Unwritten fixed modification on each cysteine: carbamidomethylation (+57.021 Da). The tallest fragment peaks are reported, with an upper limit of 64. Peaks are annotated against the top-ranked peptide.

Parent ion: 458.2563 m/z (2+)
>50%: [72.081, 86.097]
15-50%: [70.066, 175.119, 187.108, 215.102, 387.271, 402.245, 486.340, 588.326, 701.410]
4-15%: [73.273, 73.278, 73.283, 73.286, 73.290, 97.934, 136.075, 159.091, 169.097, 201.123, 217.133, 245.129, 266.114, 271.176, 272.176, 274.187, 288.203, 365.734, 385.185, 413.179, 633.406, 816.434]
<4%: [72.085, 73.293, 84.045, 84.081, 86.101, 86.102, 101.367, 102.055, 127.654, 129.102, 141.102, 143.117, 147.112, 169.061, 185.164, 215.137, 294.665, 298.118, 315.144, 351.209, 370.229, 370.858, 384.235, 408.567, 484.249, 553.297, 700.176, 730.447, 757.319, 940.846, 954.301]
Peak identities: 72.081 = imm. V, 84.045 = imm. Q-NH3, 86.097 = imm. L/I, 159.091 = imm. W, 175.119 = y1, 187.108 = a2, 215.102 = b2, 274.187 = y2, 294.665 = y4^2, 315.144 = int(WQ), 351.209 = y5^2, 384.235 = y3-H2O, 402.245 = y3, 588.326 = y4, 701.410 = y5, 816.434 = y6
First choice: VDIWQVR
Confidence: confident
Formula: C42H66N12O11
Protein's organism: Nematostella vectensis
Observed mass: 914.498 Da
Stretches of unproven order: none

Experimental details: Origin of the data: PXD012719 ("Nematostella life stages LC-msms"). The sample analysed here came from Nematostella vectensis. Digestion enzyme: trypsin. Mass spectrometer Q Exactive, fragmentation HCD.